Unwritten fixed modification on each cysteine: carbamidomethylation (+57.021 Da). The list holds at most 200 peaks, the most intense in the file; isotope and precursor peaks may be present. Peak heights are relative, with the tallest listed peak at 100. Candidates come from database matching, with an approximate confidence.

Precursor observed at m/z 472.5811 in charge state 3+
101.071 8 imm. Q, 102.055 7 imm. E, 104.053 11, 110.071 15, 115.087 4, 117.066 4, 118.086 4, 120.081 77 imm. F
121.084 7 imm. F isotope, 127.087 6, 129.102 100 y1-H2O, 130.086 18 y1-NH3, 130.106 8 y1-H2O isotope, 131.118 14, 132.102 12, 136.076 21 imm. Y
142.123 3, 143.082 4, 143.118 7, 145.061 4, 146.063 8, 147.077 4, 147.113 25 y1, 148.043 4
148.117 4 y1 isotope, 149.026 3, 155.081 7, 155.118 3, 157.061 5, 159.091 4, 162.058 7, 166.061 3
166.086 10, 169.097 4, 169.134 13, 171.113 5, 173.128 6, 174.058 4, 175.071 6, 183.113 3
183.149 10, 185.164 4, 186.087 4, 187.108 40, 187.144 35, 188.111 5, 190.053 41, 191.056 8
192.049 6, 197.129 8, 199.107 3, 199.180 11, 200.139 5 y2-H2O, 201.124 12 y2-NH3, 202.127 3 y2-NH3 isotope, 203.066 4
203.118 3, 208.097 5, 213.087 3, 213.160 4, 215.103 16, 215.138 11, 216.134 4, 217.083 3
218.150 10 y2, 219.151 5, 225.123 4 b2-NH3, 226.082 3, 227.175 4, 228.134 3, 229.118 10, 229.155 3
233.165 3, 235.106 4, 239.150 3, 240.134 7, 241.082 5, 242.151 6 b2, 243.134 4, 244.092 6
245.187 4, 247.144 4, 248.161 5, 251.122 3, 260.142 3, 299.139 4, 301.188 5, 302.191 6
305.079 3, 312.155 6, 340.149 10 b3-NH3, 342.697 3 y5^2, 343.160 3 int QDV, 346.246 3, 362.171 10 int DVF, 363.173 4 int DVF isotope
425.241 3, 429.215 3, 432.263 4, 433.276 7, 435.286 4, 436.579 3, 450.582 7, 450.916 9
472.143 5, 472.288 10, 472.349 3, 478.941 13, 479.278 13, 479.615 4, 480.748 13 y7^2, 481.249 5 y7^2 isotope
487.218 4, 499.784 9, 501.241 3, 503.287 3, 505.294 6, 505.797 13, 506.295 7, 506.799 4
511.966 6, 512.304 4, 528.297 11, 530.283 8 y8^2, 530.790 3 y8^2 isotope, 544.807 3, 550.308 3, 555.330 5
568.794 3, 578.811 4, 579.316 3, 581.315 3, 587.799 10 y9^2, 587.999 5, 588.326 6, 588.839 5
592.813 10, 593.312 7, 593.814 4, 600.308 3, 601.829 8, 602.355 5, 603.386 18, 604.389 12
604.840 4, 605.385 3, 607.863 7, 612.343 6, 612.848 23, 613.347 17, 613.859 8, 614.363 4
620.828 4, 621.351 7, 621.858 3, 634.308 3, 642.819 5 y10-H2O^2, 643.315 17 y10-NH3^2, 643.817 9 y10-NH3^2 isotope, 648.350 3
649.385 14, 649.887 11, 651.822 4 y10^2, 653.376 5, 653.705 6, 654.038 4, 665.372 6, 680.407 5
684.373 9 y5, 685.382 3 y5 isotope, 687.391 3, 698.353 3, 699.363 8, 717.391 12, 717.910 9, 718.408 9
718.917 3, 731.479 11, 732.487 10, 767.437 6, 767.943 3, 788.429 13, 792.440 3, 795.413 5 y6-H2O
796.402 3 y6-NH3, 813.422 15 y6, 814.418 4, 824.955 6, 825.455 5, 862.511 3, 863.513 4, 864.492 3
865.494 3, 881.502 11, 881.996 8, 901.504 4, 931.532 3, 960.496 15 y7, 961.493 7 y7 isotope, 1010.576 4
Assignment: LQDVFEFRYAK, probability 0.99
Precursor mass error: -2.1 ppm
Explained intensity: 31%
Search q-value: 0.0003
Measured neutral mass: 1414.721 Da
Order taken from the database: F7-Y9

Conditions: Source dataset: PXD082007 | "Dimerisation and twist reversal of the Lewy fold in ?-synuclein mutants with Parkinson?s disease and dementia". Biological source: Homo sapiens. Digestion was done with trypsin. Ion dissociation was performed by HCD.